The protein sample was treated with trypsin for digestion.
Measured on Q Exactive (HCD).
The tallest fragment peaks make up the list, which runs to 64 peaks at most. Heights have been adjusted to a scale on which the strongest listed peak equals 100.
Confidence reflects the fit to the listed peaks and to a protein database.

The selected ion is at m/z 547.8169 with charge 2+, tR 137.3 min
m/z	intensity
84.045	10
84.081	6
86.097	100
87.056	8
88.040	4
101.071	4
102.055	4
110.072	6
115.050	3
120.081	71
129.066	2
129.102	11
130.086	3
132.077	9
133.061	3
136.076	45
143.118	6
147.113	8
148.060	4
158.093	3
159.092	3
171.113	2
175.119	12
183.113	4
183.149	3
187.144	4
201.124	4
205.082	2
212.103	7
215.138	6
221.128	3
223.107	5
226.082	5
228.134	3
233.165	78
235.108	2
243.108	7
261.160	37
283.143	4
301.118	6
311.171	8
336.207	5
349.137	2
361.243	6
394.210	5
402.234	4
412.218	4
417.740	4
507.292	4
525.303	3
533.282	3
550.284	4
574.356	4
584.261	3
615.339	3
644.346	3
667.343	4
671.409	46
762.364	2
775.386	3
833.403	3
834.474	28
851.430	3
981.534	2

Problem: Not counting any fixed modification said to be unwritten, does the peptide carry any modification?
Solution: Negative.

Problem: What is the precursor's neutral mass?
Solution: It comes to 1093.619 Da, via (m/z − 1.00728) × 2.

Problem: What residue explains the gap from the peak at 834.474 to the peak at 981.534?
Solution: Subtraction gives 147.060, which matches the residue mass of phenylalanine (F) (147.068).

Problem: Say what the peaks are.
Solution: 147.113 is y1+ +K, 361.243 is y3+ +TL, 574.356 is y5+ +NV, 671.409 is y6+ +P, 336.207 is y6++, 834.474 is y7+ +Y, 417.740 is y7++, 981.534 is y8+ +F, 261.160 is b2+ +LF, 129.102 is y1-H2O+, 130.086 is y1-NH3+, 233.165 is a2+, 183.113 is internal VT-H2O, 187.144 is internal TL-CO, 201.124 is internal VT, 212.103 is internal PN, 215.138 is internal TL, 311.171 is internal PNV, 412.218 is internal PNVT, 525.303 is internal PNVTL, 84.081 is immonium K-NH3, 86.097 is immonium L/I, 87.056 is immonium N, 120.081 is immonium F, 136.076 is immonium Y

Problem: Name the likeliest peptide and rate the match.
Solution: LFYPNVTLK
Confidence: 99%
Close rivals: n/a

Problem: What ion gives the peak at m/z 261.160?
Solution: Peak m/z 261.160 -> b2+: the first 2 residues (LF), charge 1+.